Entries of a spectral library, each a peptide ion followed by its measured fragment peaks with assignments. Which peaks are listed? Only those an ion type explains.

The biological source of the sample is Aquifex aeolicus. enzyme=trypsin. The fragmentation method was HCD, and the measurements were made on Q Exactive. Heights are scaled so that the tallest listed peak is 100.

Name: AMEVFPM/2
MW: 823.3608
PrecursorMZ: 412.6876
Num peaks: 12
150.058 10 y1
175.090 35 a2
201.123 16 int(EV-CO)
203.085 28 b2
229.118 8 int(EV)
247.111 100 y2
261.091 13 int(ME)
332.127 47 b3
360.159 13 int(MEV)
394.179 11 y3
403.199 7 a4
431.195 19 b4
Posterior probability: 0.95

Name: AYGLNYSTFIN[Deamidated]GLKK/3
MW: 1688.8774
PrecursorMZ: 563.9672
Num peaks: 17
207.113 100 a2
235.107 18 b2
275.209 9 y2
285.155 27 int(GLN)
292.130 15 b3
445.313 23 y4
448.222 8 int(YGLN)
560.339 22 y5
586.322 10 y10++
643.343 12 y11++
673.424 20 y6
728.398 21 y13++
820.491 21 y7
921.539 26 y8
1008.571 57 y9
1171.640 24 y10
1285.681 10 y11
Posterior probability: 0.99

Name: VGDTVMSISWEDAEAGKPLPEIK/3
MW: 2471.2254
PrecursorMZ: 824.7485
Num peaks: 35
157.097 21 b2
159.091 84 imm(W)
173.128 28 int(TV-CO)
201.123 33 int(TV)
217.081 17 int(DT)
227.102 14 int(PE)
256.091 21 int(GDT-H2O)
260.197 46 y2
272.124 50 b3
274.103 22 int(GDT)
355.161 84 b4-H2O
373.171 82 b4
403.163 14 int(SWE)
444.245 32 a5
454.229 36 b5-H2O
472.240 29 b5
486.292 87 y4
585.270 13 b6-H2O
696.429 94 y6
698.870 16 y13++
791.908 32 y14++
835.425 80 y15++
881.544 48 y8
891.967 30 y16++
935.482 74 y17++
952.581 48 y9
992.497 13 y18-NH3++
1001.004 100 y18++
1050.541 20 y19++
1081.623 30 y10
1152.659 29 y11
1267.690 51 y12
1396.732 42 y13
1582.812 19 y14
1669.844 32 y15
Posterior probability: 0.99

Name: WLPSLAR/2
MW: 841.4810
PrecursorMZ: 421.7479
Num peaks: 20
157.096 1 int(PS-CO)
157.134 5 int(LA-CO)
158.092 1 y1-NH3
159.092 14 imm(W)
175.119 11 y1
185.092 3 int(PS)
185.128 2 int(LA)
201.123 1 int(SL)
246.155 2 y2
272.175 44 a2
280.166 2 int(LPS-H2O)
298.176 2 int(LPS)
300.170 5 b2
342.214 2 y3-NH3
359.240 4 y3
446.272 13 y4
525.319 3 y5-H2O
526.299 5 y5-NH3
543.325 100 y5
656.409 6 y6
Posterior probability: 0.99